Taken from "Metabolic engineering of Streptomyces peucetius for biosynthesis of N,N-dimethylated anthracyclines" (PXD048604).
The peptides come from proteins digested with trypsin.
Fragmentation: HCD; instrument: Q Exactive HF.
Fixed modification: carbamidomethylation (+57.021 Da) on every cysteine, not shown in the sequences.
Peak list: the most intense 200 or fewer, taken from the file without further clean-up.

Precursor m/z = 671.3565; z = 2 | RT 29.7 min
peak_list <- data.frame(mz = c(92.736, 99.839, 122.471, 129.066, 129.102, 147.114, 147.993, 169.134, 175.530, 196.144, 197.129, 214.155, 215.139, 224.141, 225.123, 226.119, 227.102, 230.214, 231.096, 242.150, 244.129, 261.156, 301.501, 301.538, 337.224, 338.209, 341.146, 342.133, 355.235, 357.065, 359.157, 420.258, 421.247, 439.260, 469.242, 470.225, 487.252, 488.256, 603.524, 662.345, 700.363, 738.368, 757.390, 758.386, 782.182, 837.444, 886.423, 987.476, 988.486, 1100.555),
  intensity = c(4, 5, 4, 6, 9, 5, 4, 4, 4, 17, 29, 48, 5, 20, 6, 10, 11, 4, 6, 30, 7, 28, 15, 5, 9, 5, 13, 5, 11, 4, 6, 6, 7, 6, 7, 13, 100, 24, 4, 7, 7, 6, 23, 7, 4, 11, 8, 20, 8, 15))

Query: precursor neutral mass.
Multiplying (m/z − 1.00728) by 2 gives a neutral mass of 1340.698 Da.

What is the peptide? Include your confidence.
QLITEGGGVPENK
Confidence in the match: 0.99
Alternatives: none

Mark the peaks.
y1-H2O 129.102, y1 147.114, VP-CO internal 169.134, VP internal 197.129, a2 214.155, IT internal 215.139, b2-H2O 224.141, b2-NH3 225.123, PE internal 227.102, TE internal 231.096, b2 242.150, y2-NH3 244.129, y2 261.156, b3-H2O 337.224, b3-NH3 338.209, PEN internal 341.146, b3 355.235, b4-NH3 439.260, y4-H2O 469.242, y4-NH3 470.225, y4 487.252, y4 M+1 488.256, p-H2O++ 662.345, y7 700.363, y8 757.390, y8 M+1 758.386, b9-H2O 837.444, y9 886.423, y10 987.476, y10 M+1 988.486, y11 1100.555

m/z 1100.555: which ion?
m/z: 1100.555 | Ion: y11 | Description: the last 11 residues (ITEGGGVPENK), charge 1+

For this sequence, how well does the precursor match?
Error +3.6 ppm vs. calculated m/z 671.3541.

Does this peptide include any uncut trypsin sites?
None were missed.

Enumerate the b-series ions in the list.
b2 and b3.